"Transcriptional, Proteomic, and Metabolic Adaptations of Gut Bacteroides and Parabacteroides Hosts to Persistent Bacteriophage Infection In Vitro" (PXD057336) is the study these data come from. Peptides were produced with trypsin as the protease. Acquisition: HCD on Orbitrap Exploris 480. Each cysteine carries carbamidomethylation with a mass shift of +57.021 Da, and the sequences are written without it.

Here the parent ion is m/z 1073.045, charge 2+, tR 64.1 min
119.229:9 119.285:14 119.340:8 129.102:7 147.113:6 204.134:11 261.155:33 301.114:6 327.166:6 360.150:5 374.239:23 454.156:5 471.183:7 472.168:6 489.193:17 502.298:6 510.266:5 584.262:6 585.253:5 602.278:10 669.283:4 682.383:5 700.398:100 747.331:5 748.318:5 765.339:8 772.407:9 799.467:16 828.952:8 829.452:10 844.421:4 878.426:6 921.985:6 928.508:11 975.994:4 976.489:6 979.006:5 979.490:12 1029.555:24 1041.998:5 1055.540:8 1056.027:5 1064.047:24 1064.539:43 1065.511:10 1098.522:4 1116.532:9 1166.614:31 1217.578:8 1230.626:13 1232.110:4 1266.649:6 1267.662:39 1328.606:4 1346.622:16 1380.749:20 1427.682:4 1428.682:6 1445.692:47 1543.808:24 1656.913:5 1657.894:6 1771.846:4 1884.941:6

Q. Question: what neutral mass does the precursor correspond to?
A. The m/z less the proton mass (1.00728), all multiplied by 2, is 2144.075 Da.

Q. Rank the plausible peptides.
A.
1) STNGEIYLTHTEVPTQLGGK, 99%

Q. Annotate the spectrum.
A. 147.113 is y1, 204.134 is y2, 261.155 is y3, 374.239 is y4, 502.298 is y5, 700.398 is y7, 799.467 is y8, 928.508 is y9, 1029.555 is y10, 1166.614 is y11, 1267.662 is y12, 1380.749 is y13, 1543.808 is y14, 772.407 is y14 2+, 828.952 is y15 2+, 921.985 is y17 2+, 979.006 is y18 2+, 360.150 is b4, 489.193 is b5, 602.278 is b6, 765.339 is b7, 878.426 is b8, 1116.532 is b10, 1217.578 is b11, 1346.622 is b12, 1445.692 is b13, 1771.846 is b16, 1884.941 is b17, 129.102 is y1-H2O, 682.383 is y7-H2O, 471.183 is b5-H2O, 472.168 is b5-NH3, 584.262 is b6-H2O, 585.253 is b6-NH3, 747.331 is b7-H2O, 748.318 is b7-NH3, 1098.522 is b10-H2O, 1328.606 is b12-H2O, 1427.682 is b13-H2O, 1064.047 is precursor-H2O 2+, 1064.539 is precursor-NH3 2+, 301.114 is int. NGE, 327.166 is int. PTQ, 829.452 is y15 2+ 13C, 1428.682 is b13-H2O 13C

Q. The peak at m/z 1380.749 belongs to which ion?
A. m/z 1380.749 is labelled y13, which refers to the last 13 residues (LTHTEVPTQLGGK), charge 1+.

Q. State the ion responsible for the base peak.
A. The peak at m/z 700.398 belongs to y7, i.e. the last 7 residues (PTQLGGK), charge 1+.